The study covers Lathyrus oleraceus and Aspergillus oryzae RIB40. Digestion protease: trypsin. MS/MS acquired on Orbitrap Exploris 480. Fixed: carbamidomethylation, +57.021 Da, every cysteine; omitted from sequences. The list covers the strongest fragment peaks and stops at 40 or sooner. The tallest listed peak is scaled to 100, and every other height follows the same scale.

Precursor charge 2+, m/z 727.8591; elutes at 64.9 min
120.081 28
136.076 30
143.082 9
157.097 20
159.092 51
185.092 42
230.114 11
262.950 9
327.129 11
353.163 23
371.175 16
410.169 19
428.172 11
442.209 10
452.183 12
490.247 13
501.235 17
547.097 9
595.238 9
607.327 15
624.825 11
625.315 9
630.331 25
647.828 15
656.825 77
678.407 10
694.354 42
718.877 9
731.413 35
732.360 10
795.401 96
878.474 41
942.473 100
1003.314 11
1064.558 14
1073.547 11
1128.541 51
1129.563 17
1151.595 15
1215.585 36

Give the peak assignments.
| m/z | ion |
|---|---|
| 120.081 | immonium F |
| 143.082 | b2 |
| 157.097 | internal PS-CO |
| 159.092 | immonium W |
| 185.092 | internal PS |
| 353.163 | internal PSW-H2O |
| 371.175 | internal PSW |
| 442.209 | internal APSW |
| 607.327 | y5 |
| 624.825 | y11-CH4SO²⁺ |
| 647.828 | y11-H2O²⁺ |
| 656.825 | y11²⁺ |
| 694.354 | y6 |
| 795.401 | y7 |
| 878.474 | y8-CH4SO |
| 942.473 | y8 |
| 1064.558 | y9-CH4SO |
| 1128.541 | y9 |
| 1215.585 | y10 |

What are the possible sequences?
AAPSWFTSTLM(+15.99)AR - near certain

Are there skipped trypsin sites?
Zero missed sites.

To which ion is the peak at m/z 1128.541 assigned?
Peak m/z 1128.541 -> y9: the last 9 residues (WFTSTLMAR), charge 1+.

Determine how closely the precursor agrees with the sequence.
Compared with the calculated m/z (727.8585), the error amounts to +0.9 ppm.

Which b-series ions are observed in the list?
b2.